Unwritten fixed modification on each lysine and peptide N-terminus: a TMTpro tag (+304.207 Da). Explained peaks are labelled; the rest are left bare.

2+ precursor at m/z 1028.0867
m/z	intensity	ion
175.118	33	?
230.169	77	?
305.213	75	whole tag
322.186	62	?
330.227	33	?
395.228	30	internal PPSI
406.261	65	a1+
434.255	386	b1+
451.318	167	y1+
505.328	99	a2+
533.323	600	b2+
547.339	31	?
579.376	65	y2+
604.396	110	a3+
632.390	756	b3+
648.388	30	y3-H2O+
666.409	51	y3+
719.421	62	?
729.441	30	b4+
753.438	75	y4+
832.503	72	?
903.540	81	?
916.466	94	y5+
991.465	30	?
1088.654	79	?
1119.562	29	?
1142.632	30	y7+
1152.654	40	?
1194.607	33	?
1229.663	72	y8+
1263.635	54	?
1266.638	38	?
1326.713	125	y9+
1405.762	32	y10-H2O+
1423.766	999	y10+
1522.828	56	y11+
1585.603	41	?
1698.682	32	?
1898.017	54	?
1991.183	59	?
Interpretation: EVVPPSIIM(+31.99)SSQK
Reliability: 0.90
Not ruled out: n/a
Modified residues: dioxidation on M9 | Elemental formula: C78[13C]14H157N17[15N]4O28S | Calculated monoisotopic mass: 2054.1579 Da | Bond coverage: 11 of 12 | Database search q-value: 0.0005 | From protein: NADH dehydrogenase [ubiquinone] 1 alpha subcomplex subunit 7 (Ndufa7, Q9Z1P6) | Organism: Mus musculus | Observed mass: 2054.159 Da

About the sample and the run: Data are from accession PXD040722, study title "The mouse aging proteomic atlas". The origin of the sample is Mus musculus. Proteomic atlas of aging across eight mouse tissues (aorta, brain, heart, kidney, liver, lung, gastrocnemius muscle, abdominal skin) from male mice aged 6, 15, 24 and 30 months, with 4 biological replicates per age. Whole-tissue lysates and, for five tissues, a low-soluble protein-enriched fraction were analysed with TMT16plex labelling, so each multiplexed run combines all ages. Sample details: strain: C57BL/6J; genotype: wild type; mixed in run: ages 6, 15, 24 and 30 months. The proteins had been digested by trypsin. Measured on Orbitrap Fusion Lumos.